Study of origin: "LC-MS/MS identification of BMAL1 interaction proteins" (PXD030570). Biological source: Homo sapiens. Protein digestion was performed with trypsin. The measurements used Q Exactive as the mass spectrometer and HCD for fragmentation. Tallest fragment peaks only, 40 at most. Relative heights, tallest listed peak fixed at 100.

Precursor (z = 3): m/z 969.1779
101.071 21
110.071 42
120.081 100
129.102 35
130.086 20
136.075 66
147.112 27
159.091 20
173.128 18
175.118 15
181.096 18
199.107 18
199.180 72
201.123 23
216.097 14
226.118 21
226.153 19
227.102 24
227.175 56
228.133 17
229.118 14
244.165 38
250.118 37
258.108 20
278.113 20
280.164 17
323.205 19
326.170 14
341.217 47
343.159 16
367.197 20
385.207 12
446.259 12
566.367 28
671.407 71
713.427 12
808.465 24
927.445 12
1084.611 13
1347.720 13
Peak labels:
m/z 101.071: imm. Q
m/z 110.071: imm. H
m/z 120.081: imm. F
m/z 129.102: y1-18
m/z 130.086: y1-17
m/z 136.075: imm. Y
m/z 147.112: y1
m/z 199.180: a2
m/z 201.123: y2-17
m/z 216.097: int(SQ)
m/z 226.153: int(PK)
m/z 227.175: b2
m/z 228.133: int(LN)
m/z 229.118: int(DL)
m/z 250.118: int(NY-28)
m/z 278.113: int(NY)
m/z 323.205: b3-18
m/z 341.217: b3
m/z 343.159: int(NDL)
m/z 446.259: y4
m/z 671.407: y6
m/z 808.465: y7
m/z 1084.611: y9
Best match: ILNYSQNDLIGQSLFDYLHPKDIAK
How sure: good
Modified residues: none
Formula: C133H205N33O40
Monoisotopic mass: 2904.5022 Da
Error: +3.3 ppm
Source protein: Basic helix-loop-helix ARNT-like protein 1 (BMAL1, O00327)
Position in protein: 179-203
Precursor neutral mass: 2904.512 Da
Order taken from the database: Y4-D16, Y17-L18, P20-K21, D22-A24